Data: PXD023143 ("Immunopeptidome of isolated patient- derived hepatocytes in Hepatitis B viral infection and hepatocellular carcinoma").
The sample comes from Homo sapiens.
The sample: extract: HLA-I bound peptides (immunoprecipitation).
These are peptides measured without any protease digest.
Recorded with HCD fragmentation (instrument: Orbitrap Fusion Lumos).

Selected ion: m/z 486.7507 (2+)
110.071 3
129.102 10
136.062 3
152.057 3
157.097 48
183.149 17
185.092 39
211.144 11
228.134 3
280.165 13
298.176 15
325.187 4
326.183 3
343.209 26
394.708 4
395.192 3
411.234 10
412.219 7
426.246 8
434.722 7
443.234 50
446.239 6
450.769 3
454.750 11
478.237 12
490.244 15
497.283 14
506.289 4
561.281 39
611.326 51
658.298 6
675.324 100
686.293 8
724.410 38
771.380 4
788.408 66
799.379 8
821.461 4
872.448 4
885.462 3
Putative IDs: {"SPLNAM(ox)PRA": 0.99}
Modifications: oxidation on M6
Theoretical neutral mass: 971.4859 Da
Precursor error: +1.0 ppm
Cleavages seen: 6 of 8
Protein's organism: Homo sapiens
Order not fixed by the main ion series: P7-A9
Peak identities:
  675.324 y6
  788.408 y7
  611.326 y6-CH4SO
  443.234 y8^2
  157.097 a2
  561.281 y5
  185.092 b2
  724.410 y7-CH4SO
  343.209 y3
  183.149 PL-CO internal
  298.176 b3
  490.244 y4
  497.283 y5-CH4SO
  280.165 b3-H2O
  478.237 precursor-NH3^2
  454.750 precursor-CH4SO^2
  211.144 PL internal
  411.234 y8-CH4SO^2
  426.246 y4-CH4SO
  412.219 b4
  434.722 y8-NH3^2
  658.298 y6-NH3
  325.187 PLN internal
  394.708 y7^2
  821.461 y8-CH4SO
  771.380 y7-NH3
  885.462 y8
  326.183 y3-NH3
  228.134 LN internal
  395.192 b4-NH3